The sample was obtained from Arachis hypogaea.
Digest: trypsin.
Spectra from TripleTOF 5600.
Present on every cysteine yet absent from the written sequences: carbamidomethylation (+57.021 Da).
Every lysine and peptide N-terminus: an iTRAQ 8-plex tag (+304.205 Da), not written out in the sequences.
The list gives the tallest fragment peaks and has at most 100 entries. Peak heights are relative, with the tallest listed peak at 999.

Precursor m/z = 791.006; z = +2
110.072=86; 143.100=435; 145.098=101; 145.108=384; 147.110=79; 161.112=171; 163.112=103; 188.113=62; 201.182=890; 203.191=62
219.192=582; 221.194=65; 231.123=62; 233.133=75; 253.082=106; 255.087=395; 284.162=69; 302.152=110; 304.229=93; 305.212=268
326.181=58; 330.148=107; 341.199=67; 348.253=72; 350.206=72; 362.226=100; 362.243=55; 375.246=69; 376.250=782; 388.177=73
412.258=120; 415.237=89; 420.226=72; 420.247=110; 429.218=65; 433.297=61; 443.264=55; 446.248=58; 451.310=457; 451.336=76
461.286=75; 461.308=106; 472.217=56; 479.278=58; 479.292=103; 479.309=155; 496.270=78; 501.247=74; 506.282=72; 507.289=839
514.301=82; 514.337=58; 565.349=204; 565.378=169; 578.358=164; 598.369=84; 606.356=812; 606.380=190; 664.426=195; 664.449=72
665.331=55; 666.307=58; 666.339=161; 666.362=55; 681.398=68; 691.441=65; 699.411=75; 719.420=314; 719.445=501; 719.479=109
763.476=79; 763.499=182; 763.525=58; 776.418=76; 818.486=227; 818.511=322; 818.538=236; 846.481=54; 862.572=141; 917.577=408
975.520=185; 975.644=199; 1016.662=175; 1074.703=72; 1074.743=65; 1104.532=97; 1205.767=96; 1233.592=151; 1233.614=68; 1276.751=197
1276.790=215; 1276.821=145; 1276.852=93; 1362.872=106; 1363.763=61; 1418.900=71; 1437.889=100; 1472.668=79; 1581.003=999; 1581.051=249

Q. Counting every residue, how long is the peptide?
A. It contains 9 residues.

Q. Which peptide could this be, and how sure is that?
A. AMVIVVVNK (prob. 0.99)

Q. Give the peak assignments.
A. 305.212 is intact tag, 348.253 is a_1, 376.250 is b_1, 412.258 is internal VVVN, 451.310 is y_1, 479.292 is a_2, 507.289 is b_2, 578.358 is a_3, 606.356 is b_3, 664.426 is y_3, 719.445 is b_4, 763.499 is y_4, 818.511 is b_5, 862.572 is y_5, 917.577 is b_6, 975.644 is y_6, 1016.662 is b_7, 1074.703 is y_7, 1205.767 is y_8, 1581.003 is parent

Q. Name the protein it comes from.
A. Allergen Ara h 1, clone P17 (P43237), residues 444 to 452; the same sequence is also encoded elsewhere (other genes: 6).